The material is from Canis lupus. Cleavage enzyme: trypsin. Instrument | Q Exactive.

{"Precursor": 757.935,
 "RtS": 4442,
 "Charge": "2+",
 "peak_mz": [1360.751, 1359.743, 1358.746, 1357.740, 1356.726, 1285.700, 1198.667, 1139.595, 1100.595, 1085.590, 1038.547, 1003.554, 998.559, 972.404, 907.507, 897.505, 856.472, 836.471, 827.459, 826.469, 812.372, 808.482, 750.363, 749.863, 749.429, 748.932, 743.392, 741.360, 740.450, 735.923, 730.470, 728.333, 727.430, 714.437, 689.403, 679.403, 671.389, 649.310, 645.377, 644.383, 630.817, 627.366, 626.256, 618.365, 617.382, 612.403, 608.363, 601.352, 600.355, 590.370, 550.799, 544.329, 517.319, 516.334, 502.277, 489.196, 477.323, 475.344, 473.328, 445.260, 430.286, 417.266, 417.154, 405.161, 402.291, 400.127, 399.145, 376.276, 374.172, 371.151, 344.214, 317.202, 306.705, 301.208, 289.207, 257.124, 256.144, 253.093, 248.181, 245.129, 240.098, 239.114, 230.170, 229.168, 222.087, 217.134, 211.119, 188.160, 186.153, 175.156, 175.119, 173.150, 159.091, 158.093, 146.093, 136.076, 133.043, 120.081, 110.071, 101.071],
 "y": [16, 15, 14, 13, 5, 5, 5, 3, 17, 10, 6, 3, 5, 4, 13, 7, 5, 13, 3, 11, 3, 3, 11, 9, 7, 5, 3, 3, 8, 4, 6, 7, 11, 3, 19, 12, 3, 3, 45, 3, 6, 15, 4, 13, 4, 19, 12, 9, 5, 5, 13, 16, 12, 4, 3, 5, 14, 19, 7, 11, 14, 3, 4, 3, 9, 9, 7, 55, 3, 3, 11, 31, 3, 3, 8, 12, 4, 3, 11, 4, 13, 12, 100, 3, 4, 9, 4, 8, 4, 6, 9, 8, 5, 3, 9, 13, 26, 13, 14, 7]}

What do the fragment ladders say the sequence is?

Precursor neutral mass is 1513.855 Da (m/z 757.935, charge state 2+).

y series from the C-terminal end, starting value H2O + H+ (19.018):
y1 376.276: +357.258 = K(+229.16)
y2 477.323: +101.047 = T
y3 608.363: +131.040 = M
y4 679.403: +71.040 = A
y5 826.469: +147.066 = F
y6 897.505: +71.036 = A
y7 998.559: +101.054 = T
y8 1085.590: +87.031 = S
y9 1198.667: +113.077 = L/I
Going from the last y ion to the whole peptide (MH+): 316.20 = S with the terminal +229.16

b ions read from the N-terminal end; the starting point is a proton (1.007):
b1 317.202: +316.195 = S with the terminal +229.16
b2 430.286: +113.084 = L/I
b3 517.319: +87.033 = S
b4 618.365: +101.046 = T
b5 689.403: +71.038 = A
b6 836.471: +147.068 = F
b7 907.507: +71.036 = A
b8 1038.547: +131.040 = M
b9 1139.595: +101.048 = T
Step from the last b ion to MH+ less water: 357.26 = K(+229.16)

The peptide assignment is (+229.16)-SISTAFAMTK(+229.16), for which the calculated mass is 1513.858 Da. The masses do not tell L from I, so that choice is not read from the ladders.

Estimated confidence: confident, 99%
Fragment assignments:
230.170	intact tag
376.276	y1
317.202	b1
689.403	b5
477.323	y2
430.286	b2
836.471	b6
618.365	b4
907.507	b7
120.081	imm. F
517.319	b3
608.363	y3
679.403	y4
826.469	y5
1085.590	y8
402.291	a2
289.207	a1
897.505	y6
749.429	precursor-NH3 2+
1038.547	b8
748.932	precursor-H2O 2+
600.355	b4-H2O
998.559	y7
590.370	a4
1198.667	y9
671.389	b5-H2O
1139.595	b9